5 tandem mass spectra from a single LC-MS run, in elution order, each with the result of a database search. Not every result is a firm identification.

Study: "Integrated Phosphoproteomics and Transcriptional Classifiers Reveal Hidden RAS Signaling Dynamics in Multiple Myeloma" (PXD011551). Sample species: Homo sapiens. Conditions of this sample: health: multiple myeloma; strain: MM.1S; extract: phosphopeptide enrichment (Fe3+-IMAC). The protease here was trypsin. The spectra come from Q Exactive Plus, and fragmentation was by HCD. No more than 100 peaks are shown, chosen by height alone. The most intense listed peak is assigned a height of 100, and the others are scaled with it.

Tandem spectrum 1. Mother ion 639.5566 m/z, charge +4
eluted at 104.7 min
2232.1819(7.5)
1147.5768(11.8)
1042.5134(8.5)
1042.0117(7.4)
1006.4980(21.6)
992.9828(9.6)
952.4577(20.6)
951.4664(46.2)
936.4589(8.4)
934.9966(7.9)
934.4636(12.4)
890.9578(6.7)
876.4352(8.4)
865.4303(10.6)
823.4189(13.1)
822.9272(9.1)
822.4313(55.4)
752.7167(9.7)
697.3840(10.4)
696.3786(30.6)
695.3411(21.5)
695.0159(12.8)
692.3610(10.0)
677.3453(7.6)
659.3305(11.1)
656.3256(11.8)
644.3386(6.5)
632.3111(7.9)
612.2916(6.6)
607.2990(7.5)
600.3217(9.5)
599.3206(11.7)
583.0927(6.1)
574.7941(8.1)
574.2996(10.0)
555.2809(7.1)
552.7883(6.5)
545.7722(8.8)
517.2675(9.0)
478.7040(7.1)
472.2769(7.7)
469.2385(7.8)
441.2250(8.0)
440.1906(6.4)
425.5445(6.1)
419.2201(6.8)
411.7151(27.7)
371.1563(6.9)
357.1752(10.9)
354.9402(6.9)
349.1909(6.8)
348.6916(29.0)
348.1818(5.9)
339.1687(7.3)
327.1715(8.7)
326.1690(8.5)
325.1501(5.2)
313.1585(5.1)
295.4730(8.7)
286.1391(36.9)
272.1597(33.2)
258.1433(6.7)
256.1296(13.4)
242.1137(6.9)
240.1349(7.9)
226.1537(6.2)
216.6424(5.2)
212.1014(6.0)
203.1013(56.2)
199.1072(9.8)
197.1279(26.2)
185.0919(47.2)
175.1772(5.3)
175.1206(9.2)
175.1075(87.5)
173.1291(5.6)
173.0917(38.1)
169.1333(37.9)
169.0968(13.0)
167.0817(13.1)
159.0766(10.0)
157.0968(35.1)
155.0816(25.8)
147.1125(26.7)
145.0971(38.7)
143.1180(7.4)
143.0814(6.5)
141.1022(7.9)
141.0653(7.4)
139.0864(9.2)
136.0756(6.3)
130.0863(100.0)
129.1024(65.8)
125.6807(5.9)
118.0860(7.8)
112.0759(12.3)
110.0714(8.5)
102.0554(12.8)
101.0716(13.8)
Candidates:
1. TTTAAGSSHSRPGVPVEGS[Phospho]PGRNPGV (0.90)
2. TTTAAGSSHS[Phospho]RPGVPVEGSPGRNPGV (0.05)
Localization is not certain.
PTMs: phosphorylation on S19
Calculated mass: 2554.1925 Da
Bond coverage: 6 of 25
Explained peaks (first sequence): {"102.0554": "imm(E)", "110.0714": "imm(H)", "118.0860": "y1", "157.0968": "y2-H2O", "175.1075": "y2", "185.0919": "b2-H2O", "203.1013": "b2", "272.1597": "y3", "286.1391": "b3-H2O", "326.1690": "int(PVE)", "348.6916": "y7²⁺", "349.1909": "y7²⁺ M+1", "357.1752": "b4-H2O", "411.7151": "y9-H3PO4²⁺", "574.2996": "y12-H3PO4²⁺", "599.3206": "y6", "600.3217": "y6 M+1", "695.3411": "b15-H2O²⁺", "696.3786": "y7", "697.3840": "y7 M+1", "890.9578": "y18-H3PO4²⁺", "951.4664": "y10-H3PO4", "1006.4980": "y21-H3PO4²⁺", "1147.5768": "y12-H3PO4"}

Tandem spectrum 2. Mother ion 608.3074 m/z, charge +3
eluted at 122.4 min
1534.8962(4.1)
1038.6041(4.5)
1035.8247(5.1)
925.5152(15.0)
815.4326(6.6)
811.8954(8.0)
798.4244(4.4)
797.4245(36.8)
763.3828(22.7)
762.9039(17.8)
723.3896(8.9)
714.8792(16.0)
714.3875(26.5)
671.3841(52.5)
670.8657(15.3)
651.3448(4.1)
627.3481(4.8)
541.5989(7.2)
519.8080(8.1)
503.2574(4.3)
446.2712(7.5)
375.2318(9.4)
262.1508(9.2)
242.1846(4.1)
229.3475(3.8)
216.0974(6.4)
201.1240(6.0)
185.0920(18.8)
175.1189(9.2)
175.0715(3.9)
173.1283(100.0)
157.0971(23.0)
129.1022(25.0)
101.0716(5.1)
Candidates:
1. SLPSSSQLKGS[Phospho]PQAISR (0.99)
PTMs: phosphorylation on S11
Calculated mass: 1821.8986 Da
Bond coverage: 7 of 16
Explained peaks: {"101.0716": "imm(Q)", "157.0971": "int(PS-CO)", "173.1283": "a2", "175.0715": "int(SS)", "175.1189": "y1", "185.0920": "int(PS)", "201.1240": "b2", "216.0974": "int(SQ)", "242.1846": "int(LK)", "262.1508": "y2", "375.2318": "y3", "446.2712": "y4", "519.8080": "y10-H3PO4²⁺", "541.5989": "y15³⁺", "627.3481": "y12-H3PO4²⁺", "670.8657": "y13-H3PO4²⁺", "671.3841": "y6", "714.3875": "y14-H3PO4²⁺", "762.9039": "y15-H3PO4²⁺", "763.3828": "y14²⁺", "797.4245": "y8-H3PO4", "798.4244": "y8-H3PO4 M+1", "811.8954": "y15²⁺", "925.5152": "y9-H3PO4", "1038.6041": "y10-H3PO4"}

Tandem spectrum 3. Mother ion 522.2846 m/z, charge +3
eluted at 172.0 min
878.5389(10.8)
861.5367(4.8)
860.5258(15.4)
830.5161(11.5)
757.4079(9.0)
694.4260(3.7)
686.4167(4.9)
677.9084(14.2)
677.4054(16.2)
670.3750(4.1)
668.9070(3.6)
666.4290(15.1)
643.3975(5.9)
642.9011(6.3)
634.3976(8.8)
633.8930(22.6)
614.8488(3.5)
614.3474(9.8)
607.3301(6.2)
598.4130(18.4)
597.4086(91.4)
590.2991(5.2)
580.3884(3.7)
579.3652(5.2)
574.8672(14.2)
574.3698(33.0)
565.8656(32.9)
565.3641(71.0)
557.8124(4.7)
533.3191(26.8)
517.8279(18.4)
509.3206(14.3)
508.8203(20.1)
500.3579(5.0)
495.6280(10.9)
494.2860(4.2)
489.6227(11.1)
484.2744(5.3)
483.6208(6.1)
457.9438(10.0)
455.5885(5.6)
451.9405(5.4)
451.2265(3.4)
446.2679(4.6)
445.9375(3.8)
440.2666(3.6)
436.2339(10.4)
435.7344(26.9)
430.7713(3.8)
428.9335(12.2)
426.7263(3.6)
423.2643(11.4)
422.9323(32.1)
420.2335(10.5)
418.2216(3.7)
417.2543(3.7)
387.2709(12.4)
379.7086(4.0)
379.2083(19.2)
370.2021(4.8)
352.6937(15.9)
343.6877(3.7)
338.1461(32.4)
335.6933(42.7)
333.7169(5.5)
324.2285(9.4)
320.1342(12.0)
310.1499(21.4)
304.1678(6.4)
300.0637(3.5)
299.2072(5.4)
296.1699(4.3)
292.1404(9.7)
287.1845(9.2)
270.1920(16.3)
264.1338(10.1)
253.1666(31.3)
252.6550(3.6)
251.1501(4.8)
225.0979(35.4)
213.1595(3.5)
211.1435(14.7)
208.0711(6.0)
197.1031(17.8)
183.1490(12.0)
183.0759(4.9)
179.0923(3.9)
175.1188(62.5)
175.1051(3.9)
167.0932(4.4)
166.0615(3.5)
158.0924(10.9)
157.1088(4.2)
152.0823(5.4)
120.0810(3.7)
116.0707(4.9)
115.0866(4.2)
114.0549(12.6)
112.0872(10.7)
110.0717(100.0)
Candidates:
1. [Acetyl]-ASHLRPPS[Phospho]PLLVR (0.99)
PTMs: acetylation on the N-terminus and phosphorylation on S8
Calculated mass: 1563.8287 Da
Bond coverage: 10 of 12
Explained peaks: {"110.0717": "imm(H)", "112.0872": "imm(R-NH3)", "114.0549": "b1", "157.1088": "y1-H2O", "158.0924": "y1-NH3", "175.1188": "y1", "183.0759": "b2-H2O", "183.1490": "int(PL-CO)", "197.1031": "int(SH-CO)", "211.1435": "int(PL)", "213.1595": "int(LV)", "225.0979": "int(SH)", "251.1501": "int(HL)", "270.1920": "int(LR)", "299.2072": "y5²⁺", "304.1678": "b5²⁺", "310.1499": "a3", "320.1342": "b3-H2O", "324.2285": "int(PLL)", "333.7169": "y6-H3PO4²⁺", "338.1461": "b3", "343.6877": "b6-H2O²⁺", "352.6937": "b6²⁺", "387.2709": "y3", "430.7713": "y8-H3PO4²⁺", "435.7344": "b8-H3PO4²⁺", "436.2339": "b8-H3PO4²⁺ M+1", "451.2265": "b4", "455.5885": "y11³⁺", "489.6227": "precursor-H3PO4³⁺", "494.2860": "int(SHLR)", "500.3579": "y4", "508.8203": "y9-H3PO4²⁺", "509.3206": "y9-H3PO4²⁺ M+1", "557.8124": "y9²⁺", "565.3641": "y10-H3PO4²⁺", "565.8656": "y10-H3PO4²⁺ M+1", "590.2991": "b5-NH3", "597.4086": "y5", "598.4130": "y5 M+1", "607.3301": "b5", "614.3474": "y10²⁺", "614.8488": "y10²⁺ M+1", "633.8930": "y11-H3PO4²⁺", "634.3976": "y11-H3PO4²⁺ M+1", "666.4290": "y6-H3PO4", "677.4054": "y12-H3PO4²⁺", "677.9084": "y12-H3PO4²⁺ M+1", "860.5258": "y8-H3PO4", "861.5367": "y8-H3PO4 M+1"}

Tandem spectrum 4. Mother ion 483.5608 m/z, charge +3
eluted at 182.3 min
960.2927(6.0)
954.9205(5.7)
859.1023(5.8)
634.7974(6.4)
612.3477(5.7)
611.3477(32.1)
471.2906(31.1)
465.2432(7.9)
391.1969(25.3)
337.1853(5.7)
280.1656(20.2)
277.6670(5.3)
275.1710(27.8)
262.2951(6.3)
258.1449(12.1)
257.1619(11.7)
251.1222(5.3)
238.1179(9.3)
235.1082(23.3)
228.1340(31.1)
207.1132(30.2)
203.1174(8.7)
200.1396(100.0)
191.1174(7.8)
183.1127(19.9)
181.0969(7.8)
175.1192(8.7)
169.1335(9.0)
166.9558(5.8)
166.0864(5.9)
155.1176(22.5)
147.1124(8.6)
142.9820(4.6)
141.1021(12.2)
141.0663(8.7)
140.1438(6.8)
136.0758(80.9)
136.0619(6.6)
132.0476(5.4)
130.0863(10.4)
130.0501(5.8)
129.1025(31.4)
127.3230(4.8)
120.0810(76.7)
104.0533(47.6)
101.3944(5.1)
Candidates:
1. NIYAFMGT[Phospho]PVQK (0.99)
PTMs: phosphorylation on T8
Calculated mass: 1447.6571 Da
Bond coverage: 5 of 11
Explained peaks: {"104.0533": "imm(M)", "120.0810": "imm(F)", "129.1025": "y1-H2O", "130.0863": "y1-NH3", "136.0758": "imm(Y)", "147.1124": "y1", "200.1396": "a2", "207.1132": "int(YA-CO)", "228.1340": "b2", "235.1082": "int(YA)", "257.1619": "y2-H2O", "258.1449": "y2-NH3", "275.1710": "y2", "277.6670": "y5-H3PO4²⁺", "391.1969": "b3", "471.2906": "y4", "611.3477": "y6-H3PO4", "612.3477": "y6-H3PO4 M+1"}

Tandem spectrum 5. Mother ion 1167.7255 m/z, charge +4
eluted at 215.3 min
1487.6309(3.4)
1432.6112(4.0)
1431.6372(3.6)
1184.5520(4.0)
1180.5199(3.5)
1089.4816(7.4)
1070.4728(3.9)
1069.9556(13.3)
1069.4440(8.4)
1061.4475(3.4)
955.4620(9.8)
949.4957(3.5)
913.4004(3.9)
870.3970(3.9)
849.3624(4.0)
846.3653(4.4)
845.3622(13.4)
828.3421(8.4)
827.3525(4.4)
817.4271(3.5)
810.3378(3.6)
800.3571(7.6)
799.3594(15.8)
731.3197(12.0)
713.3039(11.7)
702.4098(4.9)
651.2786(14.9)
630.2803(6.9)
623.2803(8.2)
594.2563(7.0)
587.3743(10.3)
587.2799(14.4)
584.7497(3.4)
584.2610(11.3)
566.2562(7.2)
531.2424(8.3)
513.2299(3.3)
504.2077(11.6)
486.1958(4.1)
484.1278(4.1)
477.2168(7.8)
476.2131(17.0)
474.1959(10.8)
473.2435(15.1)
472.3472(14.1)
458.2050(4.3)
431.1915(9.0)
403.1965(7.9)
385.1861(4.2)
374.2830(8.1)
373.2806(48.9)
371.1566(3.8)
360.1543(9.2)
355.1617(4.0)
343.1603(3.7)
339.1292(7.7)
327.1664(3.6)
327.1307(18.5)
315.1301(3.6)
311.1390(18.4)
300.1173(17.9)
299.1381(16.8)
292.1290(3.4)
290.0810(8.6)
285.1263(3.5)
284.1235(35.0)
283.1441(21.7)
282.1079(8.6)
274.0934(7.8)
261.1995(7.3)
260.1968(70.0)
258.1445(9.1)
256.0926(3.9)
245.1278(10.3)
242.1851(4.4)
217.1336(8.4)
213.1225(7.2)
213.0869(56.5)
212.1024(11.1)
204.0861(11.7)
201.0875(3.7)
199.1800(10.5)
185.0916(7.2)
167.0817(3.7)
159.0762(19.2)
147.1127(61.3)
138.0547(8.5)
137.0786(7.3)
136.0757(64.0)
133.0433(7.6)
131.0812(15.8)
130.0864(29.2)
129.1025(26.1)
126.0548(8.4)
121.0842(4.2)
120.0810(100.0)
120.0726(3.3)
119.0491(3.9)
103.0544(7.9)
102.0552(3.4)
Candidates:
1. SAVDGTAENPFLDNPDAFYYFPDS[Phospho]GFFC[Carbamidomethyl]EENSS[Phospho]DDDVILK (0.35)
2. SAVDGTAENPFLDNPDAFYYFPDS[Phospho]GFFC[Carbamidomethyl]EENS[Phospho]SDDDVILK (0.20)
3. SAVDGTAENPFLDNPDAFYY[Phospho]FPDSGFFC[Carbamidomethyl]EENSS[Phospho]DDDVILK (0.10)
4. SAVDGTAENPFLDNPDAFY[Phospho]YFPDSGFFC[Carbamidomethyl]EENSS[Phospho]DDDVILK (0.05)
Localization is not certain.
Explained peaks (first sequence): {"102.0552": "imm(E)", "120.0810": "imm(F)", "121.0842": "imm(F) M+1", "129.1025": "y1-H2O", "130.0864": "y1-NH3", "131.0812": "a2", "133.0433": "imm(C(cam))", "136.0757": "imm(Y)", "137.0786": "imm(Y) M+1", "147.1127": "y1", "159.0762": "b2", "185.0916": "int(PD-CO)", "201.0875": "int(AE)", "212.1024": "int(NP)", "213.0869": "int(PD)", "217.1336": "int(PF-CO)", "242.1851": "y2-H2O", "245.1278": "int(PF)", "258.1445": "b3", "260.1968": "y2", "261.1995": "y2 M+1", "283.1441": "int(FY-CO)", "284.1235": "int(PDA)", "285.1263": "int(PDA) M+1", "290.0810": "int(C[Carbamidomethyl]E)", "299.1381": "int(YY-CO)", "311.1390": "int(FY)", "315.1301": "int(AEN)", "327.1307": "int(YY)", "343.1603": "int(LDN)", "355.1617": "b4-H2O", "360.1543": "int(FPD)", "373.2806": "y3", "374.2830": "y3 M+1", "431.1915": "int(PDAF)", "472.3472": "y4", "513.2299": "b6-H2O", "531.2424": "b6", "584.2610": "b7-H2O", "587.2799": "int(PFLDN)", "587.3743": "y5", "594.2563": "int(PDAFY)", "713.3039": "b8-H2O", "731.3197": "b8", "817.4271": "y7", "827.3525": "b9-H2O", "828.3421": "b9-NH3", "845.3622": "b9", "846.3653": "b9 M+1", "1089.4816": "b11", "1184.5520": "b12-H2O", "1431.6372": "b14"}